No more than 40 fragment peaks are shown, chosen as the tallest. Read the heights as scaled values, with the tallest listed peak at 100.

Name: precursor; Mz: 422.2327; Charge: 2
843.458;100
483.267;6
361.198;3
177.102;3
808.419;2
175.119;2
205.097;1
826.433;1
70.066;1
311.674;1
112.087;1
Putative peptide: GFRPGPGR
Match probability: 90%
Modifications: none
Theoretical neutral mass: 842.4511 Da
Cleavages seen: 3 of 7
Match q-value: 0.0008
Precursor neutral mass: 842.451 Da
Annotated peaks: immonium P (70.07); immonium R-NH3 (112.09); y1 (175.12); a2 (177.10); b2 (205.10); y6-NH3^2 (311.67); b3 (361.20); y5 (483.27); precursor (843.46)

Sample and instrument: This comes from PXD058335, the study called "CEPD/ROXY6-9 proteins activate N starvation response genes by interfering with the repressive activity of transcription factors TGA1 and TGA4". Sample species: Arabidopsis thaliana. The sample: strain: Col-0; material: root; treatment: biotin 150 µM, 1 h; extract: streptavidin pull-down of biotinylated proteins. Peptides were generated by digestion with trypsin. The instrument used was Q Exactive HF. Fragments with a clear isotope pattern were recalculated as singly charged ions.